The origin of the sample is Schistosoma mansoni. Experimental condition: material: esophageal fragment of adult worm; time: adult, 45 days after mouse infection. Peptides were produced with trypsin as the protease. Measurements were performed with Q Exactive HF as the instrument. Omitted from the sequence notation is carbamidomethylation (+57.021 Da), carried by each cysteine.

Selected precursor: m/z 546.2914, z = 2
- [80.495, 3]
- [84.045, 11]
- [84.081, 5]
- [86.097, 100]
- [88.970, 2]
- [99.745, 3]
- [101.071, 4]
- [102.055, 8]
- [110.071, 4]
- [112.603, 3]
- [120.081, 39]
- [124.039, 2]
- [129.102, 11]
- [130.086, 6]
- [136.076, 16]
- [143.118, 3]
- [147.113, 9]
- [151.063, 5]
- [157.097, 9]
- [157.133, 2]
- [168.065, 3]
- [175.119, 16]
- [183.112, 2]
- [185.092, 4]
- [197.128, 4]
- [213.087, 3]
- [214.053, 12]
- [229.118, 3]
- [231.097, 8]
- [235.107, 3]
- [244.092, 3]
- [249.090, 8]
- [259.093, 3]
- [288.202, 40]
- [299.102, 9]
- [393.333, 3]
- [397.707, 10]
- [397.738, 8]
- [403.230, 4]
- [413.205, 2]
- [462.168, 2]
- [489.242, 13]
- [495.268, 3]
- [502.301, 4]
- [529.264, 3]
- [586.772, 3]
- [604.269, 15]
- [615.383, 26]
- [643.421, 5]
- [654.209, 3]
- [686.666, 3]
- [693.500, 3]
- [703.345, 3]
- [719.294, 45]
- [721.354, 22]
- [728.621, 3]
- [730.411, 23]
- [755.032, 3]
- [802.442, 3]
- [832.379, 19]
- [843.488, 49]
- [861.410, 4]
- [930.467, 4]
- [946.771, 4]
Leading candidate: TM(ox)LDLVDLR
Assignment confidence: almost certain
PTMs: oxidation on M2
Elemental formula: C46H82N12O16S
Calculated monoisotopic mass: 1090.5692 Da
Error: -0.9 ppm
Cleavages seen: 7 of 8
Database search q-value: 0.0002
Measured neutral mass: 1090.568 Da
Order not fixed by the main ion series: T1-M2
Fragment annotation:
- y1, 175.12
- y2, 288.20
- y3, 403.23
- y4, 502.30
- y5, 615.38
- y6, 730.41
- y7, 843.49
- b2, 249.09
- b2-CH4SO, 185.09
- b4-CH4SO, 413.21
- int. LD, 229.12
- immonium L/I, 86.10